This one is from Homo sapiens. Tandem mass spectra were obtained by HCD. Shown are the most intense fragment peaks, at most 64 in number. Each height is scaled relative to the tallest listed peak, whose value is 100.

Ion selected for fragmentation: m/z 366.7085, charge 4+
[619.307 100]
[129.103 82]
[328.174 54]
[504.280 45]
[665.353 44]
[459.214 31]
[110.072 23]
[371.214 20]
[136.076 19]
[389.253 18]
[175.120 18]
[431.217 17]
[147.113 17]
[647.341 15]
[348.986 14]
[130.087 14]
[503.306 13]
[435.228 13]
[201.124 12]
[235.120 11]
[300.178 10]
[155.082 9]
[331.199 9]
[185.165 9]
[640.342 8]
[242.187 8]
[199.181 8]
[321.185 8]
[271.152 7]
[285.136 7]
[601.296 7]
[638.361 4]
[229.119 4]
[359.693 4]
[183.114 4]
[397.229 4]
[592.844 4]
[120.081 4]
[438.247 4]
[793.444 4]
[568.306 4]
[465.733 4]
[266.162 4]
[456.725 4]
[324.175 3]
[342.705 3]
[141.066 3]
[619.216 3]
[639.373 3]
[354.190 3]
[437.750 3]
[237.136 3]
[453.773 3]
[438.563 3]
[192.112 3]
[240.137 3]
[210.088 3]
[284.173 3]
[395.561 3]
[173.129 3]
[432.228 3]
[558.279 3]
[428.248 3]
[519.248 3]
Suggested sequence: RNGMVLKPHFHK - high, 99%
Modified residues: none
Chemical formula: C66H106N22O14S
Monoisotopic mass: 1462.7980 Da
Intensity explained: 44%
Protein match: Large ribosomal subunit protein eL13 (RPL13, P26373)
Organism: Homo sapiens
Observed mass: 1462.805 Da
Ions assigned:
immonium H: 110.072
immonium F: 120.081
y1-H2O: 129.103
y1-NH3: 130.087
y1: 147.113
y2-H2O: 266.162
b2: 271.152
y2: 284.173
a3: 300.178
b3: 328.174
y6 2+: 397.229
a4: 431.217
y7 2+: 453.773
b4: 459.214
y8 2+: 503.306
int. PHFH: 519.248
b5: 558.279
y4: 568.306
y5: 665.353
y6: 793.444